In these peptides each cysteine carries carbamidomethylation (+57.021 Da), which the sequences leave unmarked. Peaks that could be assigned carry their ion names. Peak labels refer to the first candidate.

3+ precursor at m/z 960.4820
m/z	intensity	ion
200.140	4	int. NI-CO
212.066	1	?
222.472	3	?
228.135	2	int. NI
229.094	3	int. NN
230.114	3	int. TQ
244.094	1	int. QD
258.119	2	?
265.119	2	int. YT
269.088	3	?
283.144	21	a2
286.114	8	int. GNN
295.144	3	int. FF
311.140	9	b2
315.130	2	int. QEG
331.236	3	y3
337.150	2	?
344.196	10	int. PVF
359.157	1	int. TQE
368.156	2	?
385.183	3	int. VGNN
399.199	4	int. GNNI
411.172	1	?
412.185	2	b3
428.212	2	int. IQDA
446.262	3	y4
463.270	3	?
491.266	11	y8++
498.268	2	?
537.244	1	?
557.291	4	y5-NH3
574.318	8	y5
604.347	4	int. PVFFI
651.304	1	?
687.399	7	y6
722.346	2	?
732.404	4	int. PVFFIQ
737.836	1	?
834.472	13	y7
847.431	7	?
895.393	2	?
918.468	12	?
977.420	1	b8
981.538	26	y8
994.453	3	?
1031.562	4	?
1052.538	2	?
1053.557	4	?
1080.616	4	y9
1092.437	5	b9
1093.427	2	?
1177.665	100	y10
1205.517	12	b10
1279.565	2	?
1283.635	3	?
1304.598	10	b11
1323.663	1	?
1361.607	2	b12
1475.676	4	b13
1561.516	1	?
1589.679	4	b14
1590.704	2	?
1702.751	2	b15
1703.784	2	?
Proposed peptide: FYTQEGNHDIVGNNIPVFFIQDAIK
Certainty: 0.99
Mods: none
Monoisotopic mass: 2878.4290 Da
Share of listed intensity explained: 81%
Bond coverage: 17 of 24

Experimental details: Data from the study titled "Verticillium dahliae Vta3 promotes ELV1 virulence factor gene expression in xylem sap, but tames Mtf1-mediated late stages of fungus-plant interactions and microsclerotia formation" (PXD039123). Sampled organism(s): Verticillium dahliae JR2. Proteolysis was carried out with trypsin. The spectra were recorded on Q Exactive HF. Processing: isotope clusters collapsed and converted to charge 1; other peaks left as measured.